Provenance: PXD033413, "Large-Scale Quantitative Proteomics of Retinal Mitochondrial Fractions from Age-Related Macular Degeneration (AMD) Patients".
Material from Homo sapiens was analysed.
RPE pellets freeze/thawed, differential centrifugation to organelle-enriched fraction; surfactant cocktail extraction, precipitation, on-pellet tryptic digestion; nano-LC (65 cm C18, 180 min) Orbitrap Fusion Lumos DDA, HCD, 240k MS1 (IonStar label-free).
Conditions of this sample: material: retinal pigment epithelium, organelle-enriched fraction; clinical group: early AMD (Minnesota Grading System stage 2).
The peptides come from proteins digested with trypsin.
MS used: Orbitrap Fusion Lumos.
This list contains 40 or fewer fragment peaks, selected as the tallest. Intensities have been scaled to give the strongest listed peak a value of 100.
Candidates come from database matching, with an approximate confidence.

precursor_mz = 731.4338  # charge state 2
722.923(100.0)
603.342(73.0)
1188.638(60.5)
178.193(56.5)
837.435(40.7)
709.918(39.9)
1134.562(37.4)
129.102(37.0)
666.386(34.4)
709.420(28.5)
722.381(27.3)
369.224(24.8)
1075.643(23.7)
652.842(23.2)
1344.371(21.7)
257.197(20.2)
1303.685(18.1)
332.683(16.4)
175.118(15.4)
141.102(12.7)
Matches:
#1 KKPNATRPVTPPR [90%]
Modifications: none; Molecular formula: C64H112N22O17; Calculated mass: 1460.8576 Da; Precursor error: -3.1 ppm; Matched intensity: 49%; Backbone bonds with an ion: 4 of 12; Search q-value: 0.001; Source protein: Serine/threonine-protein phosphatase PP1-gamma catalytic subunit (PPP1CC, P36873); Taxon: Homo sapiens; Neutral mass: 1460.853 Da; Order not shown by the fragments: P3-R7, P8-T10
Assignments:
- y1, 175.118
- y3, 369.224
- y6, 666.386
- y11++, 603.342
- b2, 257.197
- y11-NH3, 1188.638
- b10-H2O, 1075.643
- prec-NH3++, 722.923